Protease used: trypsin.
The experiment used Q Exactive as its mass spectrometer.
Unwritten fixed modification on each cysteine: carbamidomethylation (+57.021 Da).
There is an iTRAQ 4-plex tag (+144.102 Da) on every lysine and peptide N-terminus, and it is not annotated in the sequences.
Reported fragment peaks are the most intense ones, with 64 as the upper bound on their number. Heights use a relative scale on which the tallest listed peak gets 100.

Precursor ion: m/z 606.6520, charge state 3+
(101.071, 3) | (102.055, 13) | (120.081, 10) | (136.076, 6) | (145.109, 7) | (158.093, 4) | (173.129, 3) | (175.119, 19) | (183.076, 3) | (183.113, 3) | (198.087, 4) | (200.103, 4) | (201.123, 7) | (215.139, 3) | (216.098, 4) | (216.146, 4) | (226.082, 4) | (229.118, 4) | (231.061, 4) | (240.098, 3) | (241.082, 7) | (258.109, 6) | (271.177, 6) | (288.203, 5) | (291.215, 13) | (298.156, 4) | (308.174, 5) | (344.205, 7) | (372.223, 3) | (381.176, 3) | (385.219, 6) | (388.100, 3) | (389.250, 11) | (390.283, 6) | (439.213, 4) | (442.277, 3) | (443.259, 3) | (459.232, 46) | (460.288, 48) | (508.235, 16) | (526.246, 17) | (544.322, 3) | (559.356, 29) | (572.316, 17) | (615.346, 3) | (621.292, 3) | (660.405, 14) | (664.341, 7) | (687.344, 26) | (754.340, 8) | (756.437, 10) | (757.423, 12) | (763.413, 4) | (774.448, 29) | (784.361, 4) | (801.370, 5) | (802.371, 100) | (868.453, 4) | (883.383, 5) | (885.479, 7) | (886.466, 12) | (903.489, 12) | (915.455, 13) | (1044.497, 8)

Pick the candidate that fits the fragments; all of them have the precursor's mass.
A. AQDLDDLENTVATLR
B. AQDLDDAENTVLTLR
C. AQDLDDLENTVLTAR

The answer is A, AQDLDDLENTVATLR.

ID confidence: 0.99
Peak annotations: 101.07 = immonium Q, 102.06 = immonium E, 145.11 = whole tag, 158.09 = y1-NH3, 173.13 = internal TV-CO, 175.12 = y1, 183.11 = internal TV-H2O, 198.09 = internal NT-H2O, 201.12 = internal TV, 215.14 = internal TL, 216.10 = internal NT, 216.15 = b1, 229.12 = internal DL, 231.06 = internal DD, 271.18 = y2-NH3, 288.20 = y2, 344.21 = b2, 372.22 = y3-NH3, 389.25 = y3, 442.28 = y4-H2O, 443.26 = y4-NH3, 459.23 = b3, 460.29 = y4, 544.32 = a4, 559.36 = y5, 572.32 = b4, 660.41 = y6, 687.34 = b5, 756.44 = y7-H2O, 757.42 = y7-NH3, 774.45 = y7, 784.36 = b6-H2O, 802.37 = b6, 885.48 = y8-H2O, 886.47 = y8-NH3, 903.49 = y8, 915.46 = b7, 1044.50 = b8